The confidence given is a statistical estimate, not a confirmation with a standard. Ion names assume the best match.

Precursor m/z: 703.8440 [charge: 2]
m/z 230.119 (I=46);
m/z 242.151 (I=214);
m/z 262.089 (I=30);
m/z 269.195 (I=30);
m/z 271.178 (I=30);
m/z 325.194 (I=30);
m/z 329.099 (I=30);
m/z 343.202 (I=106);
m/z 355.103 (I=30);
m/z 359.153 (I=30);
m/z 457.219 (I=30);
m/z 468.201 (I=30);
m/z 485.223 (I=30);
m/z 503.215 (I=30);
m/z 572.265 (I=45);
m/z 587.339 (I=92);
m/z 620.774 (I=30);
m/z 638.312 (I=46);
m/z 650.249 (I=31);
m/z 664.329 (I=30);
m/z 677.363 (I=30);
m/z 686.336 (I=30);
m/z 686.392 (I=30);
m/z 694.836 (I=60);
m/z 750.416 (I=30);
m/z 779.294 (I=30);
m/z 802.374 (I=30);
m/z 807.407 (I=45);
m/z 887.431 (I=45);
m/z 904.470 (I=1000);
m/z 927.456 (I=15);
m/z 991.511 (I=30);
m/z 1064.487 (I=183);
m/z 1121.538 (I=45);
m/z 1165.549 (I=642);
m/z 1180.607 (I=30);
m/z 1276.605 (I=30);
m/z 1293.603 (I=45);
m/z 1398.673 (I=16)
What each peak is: 807.41 [y7], 904.47 [y8 +P], 1064.49 [y9 +C(cam)], 1165.55 [y10 +T], 1293.60 [y11 +Q], 242.15 [b2 +IQ], 343.20 [b3 +T], 271.18 [y2-NH3], 887.43 [y8-NH3], 325.19 [b3-H2O], 485.22 [b4-H2O], 694.84 [parent-H2O++], 262.09 [internal-TC(cam)]
Sequence: IQTC(cam)PGYANNLR (90%)
Formula: C59H95N19O19S
Measured neutral mass: 1405.673 Da

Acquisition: Sample origin: Oncorhynchus mykiss. Rainbow trout were bath-exposed to Yersinia ruckeri biotype 1 (CSF007-82) or biotype 2 (A7959-11), or mock-exposed to sterile broth, and the posterior intestinal mucosa was sampled to profile proteome changes. Pools of three fish form three biological replicates per group; these runs are the information-dependent acquisition runs at 3 days post exposure. The sample: material: posterior intestinal mucosa; treatment: mock exposure (sterile tryptic soya broth); time: 3 days post exposure; extract: FASP tryptic digest. The peptides come from proteins digested with trypsin. For these measurements the instrument was TripleTOF 5600.